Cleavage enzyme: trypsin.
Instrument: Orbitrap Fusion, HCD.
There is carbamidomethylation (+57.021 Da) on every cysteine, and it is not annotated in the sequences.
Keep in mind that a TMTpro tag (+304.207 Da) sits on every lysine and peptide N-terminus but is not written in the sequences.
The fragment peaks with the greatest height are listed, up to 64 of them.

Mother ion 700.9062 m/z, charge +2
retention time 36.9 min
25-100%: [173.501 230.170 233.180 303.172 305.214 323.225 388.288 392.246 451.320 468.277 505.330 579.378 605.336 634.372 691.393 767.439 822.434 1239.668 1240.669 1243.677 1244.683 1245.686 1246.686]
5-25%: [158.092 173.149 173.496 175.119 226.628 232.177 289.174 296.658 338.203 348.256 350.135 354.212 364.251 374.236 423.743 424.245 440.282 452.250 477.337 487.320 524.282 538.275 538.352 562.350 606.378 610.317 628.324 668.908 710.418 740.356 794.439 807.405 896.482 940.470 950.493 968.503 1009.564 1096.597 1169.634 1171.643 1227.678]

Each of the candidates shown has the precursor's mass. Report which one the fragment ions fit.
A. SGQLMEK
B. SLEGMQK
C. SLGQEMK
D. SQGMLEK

B, that is, SLEGMQK. Per candidate, the matched b and y ions number 4 for A, 12 for B, 7 for C and 4 for D.

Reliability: 0.99
Peak labels:
m/z 451.320: y1+
m/z 579.378: y2+
m/z 710.418: y3+
m/z 767.439: y4+
m/z 896.482: y5+
m/z 1009.564: y6+
m/z 392.246: b1+
m/z 505.330: b2+
m/z 634.372: b3+
m/z 691.393: b4+
m/z 822.434: b5+
m/z 950.493: b6+
m/z 562.350: y2-NH3+
m/z 487.320: b2-H2O+
m/z 364.251: a1+
m/z 477.337: a2+
m/z 606.378: a3+
m/z 794.439: a5+
m/z 305.214: whole tag